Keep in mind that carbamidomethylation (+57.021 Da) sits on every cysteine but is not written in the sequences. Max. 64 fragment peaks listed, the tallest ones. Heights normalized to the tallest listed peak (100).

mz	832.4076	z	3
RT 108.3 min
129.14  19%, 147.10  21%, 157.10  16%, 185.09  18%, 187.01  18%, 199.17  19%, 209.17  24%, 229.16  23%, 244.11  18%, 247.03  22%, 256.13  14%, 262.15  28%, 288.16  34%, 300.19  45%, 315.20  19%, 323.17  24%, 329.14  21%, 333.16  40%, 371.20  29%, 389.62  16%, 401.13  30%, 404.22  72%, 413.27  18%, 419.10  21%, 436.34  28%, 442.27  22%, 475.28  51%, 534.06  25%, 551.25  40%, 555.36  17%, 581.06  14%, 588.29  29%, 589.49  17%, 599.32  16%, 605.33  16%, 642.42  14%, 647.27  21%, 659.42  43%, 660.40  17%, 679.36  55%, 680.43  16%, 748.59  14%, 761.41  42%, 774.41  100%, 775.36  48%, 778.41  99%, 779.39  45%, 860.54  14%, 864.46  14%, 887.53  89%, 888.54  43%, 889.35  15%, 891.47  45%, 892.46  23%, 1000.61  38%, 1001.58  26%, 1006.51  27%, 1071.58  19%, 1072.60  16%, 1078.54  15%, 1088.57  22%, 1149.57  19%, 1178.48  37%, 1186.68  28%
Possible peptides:
1) AHNLDQVLDGDMDALLDALAAADK (0.99)
PTMs: none; Calculated mass: 2494.2010 Da; Precursor error: +0.0 ppm; Bond coverage: 21 of 23; Protein match: Peptide chain release factor 1 (prfA, A0R214); Measured neutral mass: 2494.201 Da; Order not shown by the fragments: A1-H2, G10-D11
Marked peaks:
774.41: y8
778.41: b7
887.53: y9
404.22: y4
679.36: b6
475.28: y5
775.36: y8 isotope
891.47: b8
779.39: b7 isotope
888.54: y9 isotope
659.42: y7
761.41: b7-NH3
333.16: y3
551.25: b5
1000.61: y10
1178.48: b11
588.29: y6
262.15: y2
1186.68: y12
436.34: b4
1006.51: b9
1001.58: y10 isotope
209.17: b2
323.17: b3
892.46: b8 isotope
147.10: y1
1071.58: y11
315.20: y3-H2O
129.14: y1-H2O
244.11: y2-H2O
660.40: y7 isotope
680.43: b6 isotope
1072.60: y11 isotope
389.62: b7++
748.59: b14++

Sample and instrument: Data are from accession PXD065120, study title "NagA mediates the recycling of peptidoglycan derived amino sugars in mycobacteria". Taxon: Mycolicibacterium smegmatis. Sample details: material: whole cells; medium: Middlebrook 7H9; time: mid-exponential phase (OD600 0.8); genotype: wild type. Digestion protease: trypsin. The mass spectrometer used for acquisition was Orbitrap Fusion. MS2 resolution: low (0.5 m/z tolerance).